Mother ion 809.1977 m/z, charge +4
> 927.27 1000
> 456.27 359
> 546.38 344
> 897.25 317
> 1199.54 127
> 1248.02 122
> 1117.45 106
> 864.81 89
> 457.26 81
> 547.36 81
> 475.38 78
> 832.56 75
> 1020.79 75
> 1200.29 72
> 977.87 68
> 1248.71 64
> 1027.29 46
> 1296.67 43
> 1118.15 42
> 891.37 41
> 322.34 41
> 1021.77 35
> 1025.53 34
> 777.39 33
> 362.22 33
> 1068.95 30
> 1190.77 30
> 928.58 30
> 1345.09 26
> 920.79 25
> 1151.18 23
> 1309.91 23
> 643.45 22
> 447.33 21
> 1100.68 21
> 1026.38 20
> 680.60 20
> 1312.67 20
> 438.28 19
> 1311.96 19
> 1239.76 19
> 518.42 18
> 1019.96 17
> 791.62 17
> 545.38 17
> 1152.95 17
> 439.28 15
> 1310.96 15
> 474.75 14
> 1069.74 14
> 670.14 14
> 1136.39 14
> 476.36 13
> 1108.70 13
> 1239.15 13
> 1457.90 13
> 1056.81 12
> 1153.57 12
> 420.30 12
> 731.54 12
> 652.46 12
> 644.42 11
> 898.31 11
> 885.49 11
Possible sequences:
  [+304.2071]-GLAPPPPTSASPSLLSNRPPPPARDPPSR - 0.90
Modified residues: a TMTpro tag on the N-terminus
Theoretical neutral mass: 3232.7641 Da
Explained intensity: 68%
Cleavages seen: 8 of 28
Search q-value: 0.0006
Taxon: Homo sapiens
Observed mass: 3232.762 Da
Fragment assignments: 456.27 y4; 977.87 y18(2+); 1199.54 y23(2+); 1248.02 y24(2+); 864.81 y25(3+); 1345.09 y26(2+); 897.25 y26(3+); 362.22 b1; 475.38 b2; 546.38 b3; 643.45 b4; 927.27 b25(3+); 447.33 a2; 457.26 y4 iso1; 476.36 b2 iso1; 547.36 b3 iso1; 644.42 b4 iso1

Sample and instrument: Sample origin: Homo sapiens. HEK293T lysate mixed with EGTA, CaCl2, MgCl2 or both, heated 42-62 °C, soluble fraction collected; reduced, alkylated, SP3 cleanup, LysC/trypsin digestion, TMTpro labelling, fractionation; Orbitrap Eclipse LC-MS/MS. Experimental condition: strain: HEK293T; material: cell lysate, soluble fraction after heating; treatment: thermal gradient 42-62 °C (PISA); fraction: 3. Protease for the digest: trypsin. Spectra were recorded on Orbitrap Eclipse using CID fragmentation. Fragment tolerance: 0.5 m/z.